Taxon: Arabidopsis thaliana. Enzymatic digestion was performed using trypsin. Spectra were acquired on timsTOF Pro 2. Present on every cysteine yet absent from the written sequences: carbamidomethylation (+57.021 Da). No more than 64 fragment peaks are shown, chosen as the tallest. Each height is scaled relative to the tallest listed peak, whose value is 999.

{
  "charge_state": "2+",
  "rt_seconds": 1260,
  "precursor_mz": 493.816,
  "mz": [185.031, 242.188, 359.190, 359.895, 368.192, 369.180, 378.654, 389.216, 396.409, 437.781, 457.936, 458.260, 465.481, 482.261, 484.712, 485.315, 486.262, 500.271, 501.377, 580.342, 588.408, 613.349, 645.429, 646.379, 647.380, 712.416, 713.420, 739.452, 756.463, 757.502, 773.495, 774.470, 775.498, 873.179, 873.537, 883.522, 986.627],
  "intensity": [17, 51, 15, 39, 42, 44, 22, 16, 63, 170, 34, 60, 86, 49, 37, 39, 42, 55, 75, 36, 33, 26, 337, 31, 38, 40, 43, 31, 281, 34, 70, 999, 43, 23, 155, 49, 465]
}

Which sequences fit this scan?
LVQ(deam)GSLLKK (prob. 99%)

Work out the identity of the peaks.
501.377: y4 | 588.408: y5 | 645.429: y6 | 774.470: y7 | 873.537: y8 | 486.262: b5 | 712.416: b7 | 756.463: y7-H2O | 458.260: a5 | 986.627: precursor | 242.188: int(LK)

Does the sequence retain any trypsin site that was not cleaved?
1 in total, after K8.

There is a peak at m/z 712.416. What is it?
Ion b7 is the peak at m/z 712.416: the first 7 residues (LVQGSLL), charge 1+.

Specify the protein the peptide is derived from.
Proliferating cellular nuclear antigen 1 (PCNA, Q9M7Q7), residues 6 to 14 (other genes whose proteins hold it: 1).

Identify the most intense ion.
At m/z 774.470 the ion is y7, which denotes the last 7 residues (QGSLLKK), charge 1+.